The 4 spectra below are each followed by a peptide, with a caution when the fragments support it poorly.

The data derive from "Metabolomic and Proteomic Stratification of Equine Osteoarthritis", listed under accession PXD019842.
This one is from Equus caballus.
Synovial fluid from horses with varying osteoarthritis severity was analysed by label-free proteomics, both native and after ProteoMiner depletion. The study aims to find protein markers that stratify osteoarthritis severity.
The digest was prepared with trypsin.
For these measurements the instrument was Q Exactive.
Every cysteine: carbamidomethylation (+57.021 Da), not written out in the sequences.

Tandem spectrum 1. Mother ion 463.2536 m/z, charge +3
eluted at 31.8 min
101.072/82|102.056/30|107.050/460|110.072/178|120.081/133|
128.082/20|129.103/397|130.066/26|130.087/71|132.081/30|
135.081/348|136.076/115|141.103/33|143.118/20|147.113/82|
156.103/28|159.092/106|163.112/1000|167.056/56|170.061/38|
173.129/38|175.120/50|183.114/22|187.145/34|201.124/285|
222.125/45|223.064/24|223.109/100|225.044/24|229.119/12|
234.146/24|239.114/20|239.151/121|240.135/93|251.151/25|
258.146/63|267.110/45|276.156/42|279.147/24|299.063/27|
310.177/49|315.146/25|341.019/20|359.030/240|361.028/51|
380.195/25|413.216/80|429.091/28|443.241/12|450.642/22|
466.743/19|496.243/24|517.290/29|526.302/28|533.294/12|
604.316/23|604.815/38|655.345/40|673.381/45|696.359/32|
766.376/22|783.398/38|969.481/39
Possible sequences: unknown

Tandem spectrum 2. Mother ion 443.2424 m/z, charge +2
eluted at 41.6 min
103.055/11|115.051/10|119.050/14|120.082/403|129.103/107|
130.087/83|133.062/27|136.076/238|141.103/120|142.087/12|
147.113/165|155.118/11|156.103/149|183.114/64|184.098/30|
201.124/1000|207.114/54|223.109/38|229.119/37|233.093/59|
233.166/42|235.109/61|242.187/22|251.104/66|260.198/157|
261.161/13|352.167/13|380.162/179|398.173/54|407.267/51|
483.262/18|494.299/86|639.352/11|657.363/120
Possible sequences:
- DIYSFLK, probable
Labelled peaks:
103.055/11 "none"|115.051/10 "none"|119.050/14 "none"|120.082/403 "F immonium"|129.103/107 "y1-H2O"|
130.087/83 "y1-NH3"|133.062/27 "none"|136.076/238 "Y immonium"|141.103/120 "none"|142.087/12 "none"|
147.113/165 "y1"|155.118/11 "none"|156.103/149 "none"|183.114/64 "none"|184.098/30 "none"|
201.124/1000 "a2"|207.114/54 "int SF-CO"|223.109/38 "int YS-CO"|229.119/37 "b2"|233.093/59 "int YS-H2O"|
233.166/42 "int FL-CO"|235.109/61 "int SF"|242.187/22 "y2-H2O"|251.104/66 "int YS"|260.198/157 "y2"|
261.161/13 "int FL"|352.167/13 "none"|380.162/179 "int YSF-H2O"|398.173/54 "int YSF"|407.267/51 "y3"|
483.262/18 "none"|494.299/86 "y4"|639.352/11 "y5-H2O"|657.363/120 "y5"

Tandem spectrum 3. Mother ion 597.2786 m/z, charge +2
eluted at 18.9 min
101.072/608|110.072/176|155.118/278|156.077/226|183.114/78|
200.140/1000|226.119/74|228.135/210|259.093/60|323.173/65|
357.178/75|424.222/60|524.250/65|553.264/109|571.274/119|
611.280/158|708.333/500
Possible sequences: no confident match

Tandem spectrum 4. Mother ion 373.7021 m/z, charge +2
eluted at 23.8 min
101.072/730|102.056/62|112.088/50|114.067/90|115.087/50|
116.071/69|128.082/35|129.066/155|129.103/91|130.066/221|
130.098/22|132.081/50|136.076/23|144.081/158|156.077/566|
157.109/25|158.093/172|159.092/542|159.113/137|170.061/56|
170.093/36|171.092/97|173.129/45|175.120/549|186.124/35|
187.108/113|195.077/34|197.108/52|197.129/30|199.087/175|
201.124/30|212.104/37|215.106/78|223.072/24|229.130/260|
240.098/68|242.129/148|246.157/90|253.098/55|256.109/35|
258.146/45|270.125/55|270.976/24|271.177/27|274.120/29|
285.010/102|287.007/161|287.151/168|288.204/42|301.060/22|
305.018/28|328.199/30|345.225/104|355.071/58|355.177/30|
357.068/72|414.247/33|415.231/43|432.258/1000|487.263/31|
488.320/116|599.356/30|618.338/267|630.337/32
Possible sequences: unidentified